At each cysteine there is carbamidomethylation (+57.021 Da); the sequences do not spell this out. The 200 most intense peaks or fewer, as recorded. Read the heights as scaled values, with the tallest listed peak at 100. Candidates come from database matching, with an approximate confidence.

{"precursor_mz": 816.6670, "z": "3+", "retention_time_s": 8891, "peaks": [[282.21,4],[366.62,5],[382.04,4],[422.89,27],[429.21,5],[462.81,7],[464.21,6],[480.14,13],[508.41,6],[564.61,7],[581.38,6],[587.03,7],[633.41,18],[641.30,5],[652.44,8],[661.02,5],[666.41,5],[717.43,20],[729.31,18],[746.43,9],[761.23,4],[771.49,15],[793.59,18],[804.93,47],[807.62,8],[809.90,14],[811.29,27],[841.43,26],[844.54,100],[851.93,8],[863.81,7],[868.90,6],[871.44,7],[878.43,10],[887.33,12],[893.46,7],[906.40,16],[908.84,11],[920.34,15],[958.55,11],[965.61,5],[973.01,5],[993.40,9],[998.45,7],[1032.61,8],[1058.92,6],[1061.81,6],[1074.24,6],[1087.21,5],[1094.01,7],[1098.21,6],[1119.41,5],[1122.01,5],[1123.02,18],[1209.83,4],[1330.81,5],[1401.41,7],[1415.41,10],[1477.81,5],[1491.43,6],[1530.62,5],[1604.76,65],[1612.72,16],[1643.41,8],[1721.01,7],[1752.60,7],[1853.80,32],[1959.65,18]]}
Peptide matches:
1. DFYGQTESTCMIGNPPWMEGK (90%)
Modified residues: only the fixed ones | Calculated mass: 2447.0232 Da | Error: -18.0 ppm | Matched intensity: 42% | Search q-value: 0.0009 | Stretches of unproven order: D1-T6, T9-M11, P15-W17, M18-E19, G20-K21
Fragment annotation:
y7 2+	422.89
y4	464.21
y8 2+	480.14
y9 2+	508.41
y5-NH3	633.41
b11 2+	661.02
b12 2+	717.43
y6-H2O	729.31
y13 2+	761.23
b7	841.43
y7	844.54
y15 2+	868.90
y8	958.55
b17 2+	993.40
y9-NH3	998.45
b19 2+	1123.02
b14	1604.76

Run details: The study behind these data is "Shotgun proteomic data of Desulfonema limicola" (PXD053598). The sample comes from Desulfonema limicola str. Jadebusen. Recorded for this sample: strain: Jadebusen; material: cells; extract: whole-cell urea/thiourea lysate, tryptic in-solution digest (shotgun). Peptides were produced with trypsin as the protease. Run on Bruker Daltonics amaZon series. Fragment tolerance: 0.5 m/z.